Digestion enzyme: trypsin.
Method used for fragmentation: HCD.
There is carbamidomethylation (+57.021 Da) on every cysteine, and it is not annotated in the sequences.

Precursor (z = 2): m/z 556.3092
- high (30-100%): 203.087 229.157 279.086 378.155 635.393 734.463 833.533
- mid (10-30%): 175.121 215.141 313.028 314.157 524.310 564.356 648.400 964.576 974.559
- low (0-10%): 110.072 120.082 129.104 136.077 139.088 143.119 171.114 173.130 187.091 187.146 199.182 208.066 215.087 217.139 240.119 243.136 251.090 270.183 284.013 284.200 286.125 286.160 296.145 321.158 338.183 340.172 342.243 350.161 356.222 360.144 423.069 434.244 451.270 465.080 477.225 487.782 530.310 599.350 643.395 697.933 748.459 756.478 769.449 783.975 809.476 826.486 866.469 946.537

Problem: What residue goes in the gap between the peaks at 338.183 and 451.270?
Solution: Observed difference: 113.087. Matching residue: leucine or isoleucine (L/I). Residue mass: 113.084.

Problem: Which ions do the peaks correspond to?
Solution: y6 at 734.463 | y7 at 833.533 | y5 at 635.393 | b3 at 378.155 | b2 at 279.086 | y4 at 564.356 | b3-CH4SO at 314.157 | y1 at 175.121 | precursor-CH4SO++ at 524.310 | y8 at 964.576 | y3 at 451.270 | y2 at 338.183 | b2-CH4SO at 215.087 | a2 at 251.090 | y2-NH3 at 321.158 | a3 at 350.161 | internal VA at 171.114 | internal VAL at 284.200 | internal VA-CO at 143.119 | b3-H2O at 360.144 | y3-NH3 at 434.244 | internal VVA at 270.183 | b4 at 477.225 | Imm-Y at 136.077

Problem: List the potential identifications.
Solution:
#1 M(ox)MVVALIYR | strong

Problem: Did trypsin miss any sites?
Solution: No missed sites.